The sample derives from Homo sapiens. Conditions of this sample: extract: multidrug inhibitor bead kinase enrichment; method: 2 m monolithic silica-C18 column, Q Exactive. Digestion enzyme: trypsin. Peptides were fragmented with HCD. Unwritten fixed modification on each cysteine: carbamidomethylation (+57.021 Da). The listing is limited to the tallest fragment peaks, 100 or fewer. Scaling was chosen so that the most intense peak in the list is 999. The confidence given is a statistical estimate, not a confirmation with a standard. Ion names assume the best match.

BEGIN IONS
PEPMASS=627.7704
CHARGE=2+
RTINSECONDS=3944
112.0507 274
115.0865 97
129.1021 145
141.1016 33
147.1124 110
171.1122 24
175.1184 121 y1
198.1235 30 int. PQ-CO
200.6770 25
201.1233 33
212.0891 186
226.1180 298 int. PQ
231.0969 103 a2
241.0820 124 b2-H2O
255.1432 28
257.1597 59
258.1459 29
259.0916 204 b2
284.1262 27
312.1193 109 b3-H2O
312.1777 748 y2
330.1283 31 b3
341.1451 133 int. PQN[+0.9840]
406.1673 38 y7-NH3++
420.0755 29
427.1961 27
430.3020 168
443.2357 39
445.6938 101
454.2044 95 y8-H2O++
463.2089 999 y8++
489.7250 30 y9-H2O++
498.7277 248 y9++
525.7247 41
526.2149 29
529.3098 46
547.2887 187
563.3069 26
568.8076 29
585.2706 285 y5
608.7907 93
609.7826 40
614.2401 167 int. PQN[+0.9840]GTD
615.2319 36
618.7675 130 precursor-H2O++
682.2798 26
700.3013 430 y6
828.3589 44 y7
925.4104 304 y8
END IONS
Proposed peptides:
1. EEAPQN[+0.9840]GTDHR: secure
Formula: C49H75N17O22; Calculated monoisotopic mass: 1253.5273 Da; Precursor mass error: -0.8 ppm; Source protein: Protein FAM83G (FAM83G, A6ND36); Measured neutral mass: 1253.526 Da